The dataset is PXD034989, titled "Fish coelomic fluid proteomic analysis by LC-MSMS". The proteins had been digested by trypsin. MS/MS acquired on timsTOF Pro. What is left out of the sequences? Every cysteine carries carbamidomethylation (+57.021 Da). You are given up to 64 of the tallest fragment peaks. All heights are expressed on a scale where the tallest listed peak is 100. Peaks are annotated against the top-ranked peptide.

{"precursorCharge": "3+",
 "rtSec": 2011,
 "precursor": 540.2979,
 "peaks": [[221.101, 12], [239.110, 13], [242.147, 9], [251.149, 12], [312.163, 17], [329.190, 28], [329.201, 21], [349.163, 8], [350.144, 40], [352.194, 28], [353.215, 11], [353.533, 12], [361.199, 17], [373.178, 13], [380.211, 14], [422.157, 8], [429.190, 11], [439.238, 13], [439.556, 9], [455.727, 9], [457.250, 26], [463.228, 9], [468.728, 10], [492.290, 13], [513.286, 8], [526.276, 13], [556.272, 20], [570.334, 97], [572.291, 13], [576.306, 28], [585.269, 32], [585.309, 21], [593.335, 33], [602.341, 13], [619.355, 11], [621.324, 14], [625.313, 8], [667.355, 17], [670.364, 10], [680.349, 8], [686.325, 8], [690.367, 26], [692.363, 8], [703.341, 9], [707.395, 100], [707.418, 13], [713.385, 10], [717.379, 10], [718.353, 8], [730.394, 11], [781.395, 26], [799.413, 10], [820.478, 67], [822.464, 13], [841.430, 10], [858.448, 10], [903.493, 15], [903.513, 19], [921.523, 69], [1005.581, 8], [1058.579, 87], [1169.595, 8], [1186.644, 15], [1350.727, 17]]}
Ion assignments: y6 = 707.395; y5 = 570.334; y9 = 1058.579; y8 = 921.523; y7 = 820.478; y3 = 329.190; int(HTL) = 352.194; y6-NH3 = 690.367; b7-H2O = 781.395; y4 = 457.250; y10-NH3++ = 585.309; y8-H2O = 903.513; y3-NH3 = 312.163; y10 = 1186.644; int(LHLQ) = 492.290; y4-H2O = 439.238; int(LH) = 251.149; int(YQH) = 429.190; b7 = 799.413; int(LQ) = 242.147; y10-NH3 = 1169.595; b6-H2O = 680.349
Assignment: LGVYQHTLHLQPGR, 0.99
Mods: none
Chemical formula: C73H115N23O19
Explained intensity: 55%
Backbone bonds with an ion: 8 of 13